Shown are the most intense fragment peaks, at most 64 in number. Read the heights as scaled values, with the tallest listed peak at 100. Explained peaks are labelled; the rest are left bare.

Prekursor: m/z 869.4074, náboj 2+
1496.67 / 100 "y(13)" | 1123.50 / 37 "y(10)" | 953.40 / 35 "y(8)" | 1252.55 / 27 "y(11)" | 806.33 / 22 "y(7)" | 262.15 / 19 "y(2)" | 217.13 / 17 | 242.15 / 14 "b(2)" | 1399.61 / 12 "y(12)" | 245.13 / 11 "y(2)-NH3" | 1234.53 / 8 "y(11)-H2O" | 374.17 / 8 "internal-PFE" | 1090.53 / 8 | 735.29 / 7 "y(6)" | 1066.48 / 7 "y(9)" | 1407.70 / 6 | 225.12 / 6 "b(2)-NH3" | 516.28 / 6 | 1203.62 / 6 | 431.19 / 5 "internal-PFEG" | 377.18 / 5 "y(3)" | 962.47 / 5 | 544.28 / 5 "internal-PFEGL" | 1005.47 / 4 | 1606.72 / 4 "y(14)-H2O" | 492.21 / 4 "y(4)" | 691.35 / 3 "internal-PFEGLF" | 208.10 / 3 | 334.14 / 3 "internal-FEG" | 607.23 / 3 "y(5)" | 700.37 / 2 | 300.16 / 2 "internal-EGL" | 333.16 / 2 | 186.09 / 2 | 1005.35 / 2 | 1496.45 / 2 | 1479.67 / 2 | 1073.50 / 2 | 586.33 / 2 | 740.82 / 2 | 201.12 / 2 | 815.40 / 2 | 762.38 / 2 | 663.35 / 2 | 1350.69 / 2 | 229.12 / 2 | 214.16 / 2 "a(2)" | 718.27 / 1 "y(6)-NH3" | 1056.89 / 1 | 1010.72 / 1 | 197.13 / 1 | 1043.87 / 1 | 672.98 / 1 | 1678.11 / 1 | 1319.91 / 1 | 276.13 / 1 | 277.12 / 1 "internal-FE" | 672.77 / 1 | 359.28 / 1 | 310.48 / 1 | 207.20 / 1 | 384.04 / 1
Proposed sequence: LQPFEGLFAQDDDSR, 99%
Calculated monoisotopic mass: 1736.8006 Da
Backbone bonds with an ion: 12 of 14
Neutral mass: 1736.800 Da

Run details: Organism(s): Saccharomyces cerevisiae. The study asks whether structural motifs in yeast nucleoporins drive co-translational assembly of nuclear pore subcomplexes. Quantitative mass spectrometry of StrepII-tagged Nsp1 pull-downs compared complex composition between Nup57 wild-type and Nup57 mutant strains (alpha-beta domain deletion and CCS1 chimeras with Nup82). Enzyme: trypsin. The instrument used was Orbitrap Fusion Lumos. These are deconvoluted peaks, so an ion of higher charge, the precursor included, can appear at its 1+ m/z.